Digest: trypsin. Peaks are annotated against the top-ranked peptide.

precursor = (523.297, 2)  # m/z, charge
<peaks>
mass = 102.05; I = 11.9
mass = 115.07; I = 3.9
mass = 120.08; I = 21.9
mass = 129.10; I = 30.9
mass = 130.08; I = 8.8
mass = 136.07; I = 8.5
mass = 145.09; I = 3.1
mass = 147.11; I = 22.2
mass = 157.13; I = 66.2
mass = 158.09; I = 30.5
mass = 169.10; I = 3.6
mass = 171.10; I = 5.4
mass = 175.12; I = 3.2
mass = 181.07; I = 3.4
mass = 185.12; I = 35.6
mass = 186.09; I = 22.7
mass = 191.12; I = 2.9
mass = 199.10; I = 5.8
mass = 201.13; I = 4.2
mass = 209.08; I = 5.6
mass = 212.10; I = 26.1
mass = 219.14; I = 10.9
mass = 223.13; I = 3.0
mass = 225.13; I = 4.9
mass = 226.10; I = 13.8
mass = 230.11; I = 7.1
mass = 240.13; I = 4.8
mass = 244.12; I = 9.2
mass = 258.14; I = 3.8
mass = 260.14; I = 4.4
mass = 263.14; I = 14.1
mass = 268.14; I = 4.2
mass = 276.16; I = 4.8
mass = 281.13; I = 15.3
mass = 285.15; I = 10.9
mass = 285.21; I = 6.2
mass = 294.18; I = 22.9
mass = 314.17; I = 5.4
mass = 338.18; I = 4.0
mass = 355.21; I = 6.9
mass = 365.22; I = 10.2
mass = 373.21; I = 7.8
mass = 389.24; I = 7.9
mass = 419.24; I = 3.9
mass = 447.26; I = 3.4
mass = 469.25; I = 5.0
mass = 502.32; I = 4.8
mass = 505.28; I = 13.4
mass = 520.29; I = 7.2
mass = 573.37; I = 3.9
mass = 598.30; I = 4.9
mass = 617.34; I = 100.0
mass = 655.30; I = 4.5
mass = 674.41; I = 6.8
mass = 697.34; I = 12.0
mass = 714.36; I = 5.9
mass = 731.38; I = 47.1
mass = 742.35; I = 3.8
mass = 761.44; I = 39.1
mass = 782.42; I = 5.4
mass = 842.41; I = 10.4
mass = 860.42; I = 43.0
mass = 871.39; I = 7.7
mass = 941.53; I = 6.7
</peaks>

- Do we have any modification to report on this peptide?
  No modifications to list.

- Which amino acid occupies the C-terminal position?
  Lysine (K).

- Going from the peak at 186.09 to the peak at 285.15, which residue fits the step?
  The spacing of 99.06 matches valine (V), whose residue mass is 99.07.

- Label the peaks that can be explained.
  y1 147.11
y2 276.16
y3 389.24
y4 502.32
y5 573.37
y6 674.41
y7 761.44
b2 186.09
b3 285.15
y2-18 258.14
a2 158.09
immonium E 102.05

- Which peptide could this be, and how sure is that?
  NAVSTALLEK, probability 99%

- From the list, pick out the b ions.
  b2 and b3.